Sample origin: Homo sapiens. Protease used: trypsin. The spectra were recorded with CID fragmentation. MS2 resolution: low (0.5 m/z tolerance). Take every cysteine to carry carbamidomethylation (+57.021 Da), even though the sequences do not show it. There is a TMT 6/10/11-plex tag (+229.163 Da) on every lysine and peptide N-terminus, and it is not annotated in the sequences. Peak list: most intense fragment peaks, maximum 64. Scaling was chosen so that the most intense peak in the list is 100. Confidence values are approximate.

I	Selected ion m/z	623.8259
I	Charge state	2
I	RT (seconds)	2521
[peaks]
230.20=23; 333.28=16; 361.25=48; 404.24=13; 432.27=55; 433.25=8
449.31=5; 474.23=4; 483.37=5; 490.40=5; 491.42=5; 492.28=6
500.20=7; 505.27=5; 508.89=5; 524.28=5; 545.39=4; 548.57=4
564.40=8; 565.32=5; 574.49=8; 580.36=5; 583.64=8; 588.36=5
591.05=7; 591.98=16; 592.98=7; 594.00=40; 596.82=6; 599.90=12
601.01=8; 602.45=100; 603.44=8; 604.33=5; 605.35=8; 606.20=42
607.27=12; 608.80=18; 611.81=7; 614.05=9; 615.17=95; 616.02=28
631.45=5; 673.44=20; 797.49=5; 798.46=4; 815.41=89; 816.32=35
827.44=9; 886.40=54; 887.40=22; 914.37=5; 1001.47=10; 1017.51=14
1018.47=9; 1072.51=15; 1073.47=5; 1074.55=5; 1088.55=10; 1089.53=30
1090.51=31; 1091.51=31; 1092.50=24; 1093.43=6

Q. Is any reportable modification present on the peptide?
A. No.

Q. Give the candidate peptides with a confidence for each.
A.
* MAPSGPGSSAR - near certain

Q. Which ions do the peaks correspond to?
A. y6 574.49, y7 631.45, y9 815.41, y10 886.40, b1 361.25, b2 432.27, b5 673.44, b7 827.44, b8 914.37, b9 1001.47, b10 1072.51, y5-H2O++ 230.20, y9-H2O 797.49, a2 404.24, a4 588.36, y3 or a1 333.28, p-H2O++ 615.17, b2 13C 433.25, y9 13C 816.32, y10 13C 887.40, b10 13C 1073.47

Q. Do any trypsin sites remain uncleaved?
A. There are none.